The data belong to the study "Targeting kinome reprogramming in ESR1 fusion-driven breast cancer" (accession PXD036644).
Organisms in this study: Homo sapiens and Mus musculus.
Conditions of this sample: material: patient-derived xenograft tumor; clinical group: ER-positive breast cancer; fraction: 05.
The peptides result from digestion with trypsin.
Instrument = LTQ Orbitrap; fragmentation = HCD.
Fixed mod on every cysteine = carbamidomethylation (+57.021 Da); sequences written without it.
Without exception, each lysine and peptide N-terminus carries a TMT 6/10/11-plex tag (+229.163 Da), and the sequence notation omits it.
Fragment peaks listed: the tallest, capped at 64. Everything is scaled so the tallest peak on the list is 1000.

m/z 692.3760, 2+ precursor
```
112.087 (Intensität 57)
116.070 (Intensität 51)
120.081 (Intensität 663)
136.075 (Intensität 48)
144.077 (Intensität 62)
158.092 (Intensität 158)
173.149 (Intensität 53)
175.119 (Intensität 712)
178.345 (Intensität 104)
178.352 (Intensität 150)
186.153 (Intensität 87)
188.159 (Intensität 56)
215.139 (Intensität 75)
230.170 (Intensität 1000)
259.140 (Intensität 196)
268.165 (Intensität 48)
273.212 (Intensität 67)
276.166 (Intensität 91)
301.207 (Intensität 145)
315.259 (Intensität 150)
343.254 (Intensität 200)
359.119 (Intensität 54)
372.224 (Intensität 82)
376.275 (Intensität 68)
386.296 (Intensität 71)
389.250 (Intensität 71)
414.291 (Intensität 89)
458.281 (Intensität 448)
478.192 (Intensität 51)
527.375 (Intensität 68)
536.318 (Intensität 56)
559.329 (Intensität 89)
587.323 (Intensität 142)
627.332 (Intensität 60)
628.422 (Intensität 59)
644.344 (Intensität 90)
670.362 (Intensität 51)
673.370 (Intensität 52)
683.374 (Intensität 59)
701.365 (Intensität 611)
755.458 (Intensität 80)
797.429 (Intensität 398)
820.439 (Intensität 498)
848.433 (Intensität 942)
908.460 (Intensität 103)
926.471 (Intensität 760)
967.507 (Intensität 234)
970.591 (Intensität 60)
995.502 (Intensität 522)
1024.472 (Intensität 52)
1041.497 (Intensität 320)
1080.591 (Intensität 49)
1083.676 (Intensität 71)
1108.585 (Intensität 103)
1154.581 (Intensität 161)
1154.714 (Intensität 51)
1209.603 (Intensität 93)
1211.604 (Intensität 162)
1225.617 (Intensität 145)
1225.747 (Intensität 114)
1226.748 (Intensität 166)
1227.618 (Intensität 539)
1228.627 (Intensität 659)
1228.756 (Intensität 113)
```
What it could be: {"LDEGGFFLTR": "99%"}
PTMs: only the fixed ones
Chemical formula: C61[13C]4H99N14[15N]O18
Mass error: -1.6 ppm
Cleavages seen: 9 of 9
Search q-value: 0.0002
Fragment assignments: 112.087 [imm(R-17)] | 120.081 [imm(F)] | 158.092 [y1-17] | 175.119 [y1] | 215.139 [int. LT] | 230.170 [intact tag] | 259.140 [y2-17] | 276.166 [y2] | 315.259 [a1] | 343.254 [b1] | 359.119 [int. DEGG] | 372.224 [y3-17] | 389.250 [y3] | 458.281 [b2] | 536.318 [y4] | 559.329 [a3] | 587.323 [b3] | 644.344 [b4] | 673.370 [a5] | 701.365 [b5] | 797.429 [y7] | 820.439 [a6] | 848.433 [b6] | 908.460 [y8-18] | 926.471 [y8] | 967.507 [a7] | 995.502 [b7] | 1024.472 [y9-17] | 1041.497 [y9] | 1080.591 [a8] | 1108.585 [b8]